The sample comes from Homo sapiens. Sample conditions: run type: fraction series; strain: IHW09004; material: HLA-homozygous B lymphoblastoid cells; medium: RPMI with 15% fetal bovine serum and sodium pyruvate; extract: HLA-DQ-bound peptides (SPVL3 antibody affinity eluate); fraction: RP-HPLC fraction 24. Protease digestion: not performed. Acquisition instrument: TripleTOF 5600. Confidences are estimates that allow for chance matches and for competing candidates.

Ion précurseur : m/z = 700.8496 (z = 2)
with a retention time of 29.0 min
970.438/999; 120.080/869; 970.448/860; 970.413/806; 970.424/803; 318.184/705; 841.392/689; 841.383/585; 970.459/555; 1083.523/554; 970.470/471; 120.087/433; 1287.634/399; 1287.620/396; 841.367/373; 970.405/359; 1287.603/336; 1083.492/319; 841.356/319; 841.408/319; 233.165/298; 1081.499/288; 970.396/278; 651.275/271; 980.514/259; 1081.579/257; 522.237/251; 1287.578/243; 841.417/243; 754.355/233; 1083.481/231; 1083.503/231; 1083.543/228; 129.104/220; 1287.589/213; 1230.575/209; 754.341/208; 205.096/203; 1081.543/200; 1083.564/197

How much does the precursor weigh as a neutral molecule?
1399.685 Da; that is (m/z − 1.00728) times 2.

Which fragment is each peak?
mz,ion
754.355,y6
841.383,y7
970.424,y8
1083.503,y9
1230.575,y10
1287.603,y11
318.184,b3
1081.543,b9
205.096,y2-18
522.237,SYRD internal
120.080,Imm-F

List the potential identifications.
IGFIESYRDPFG, almost certain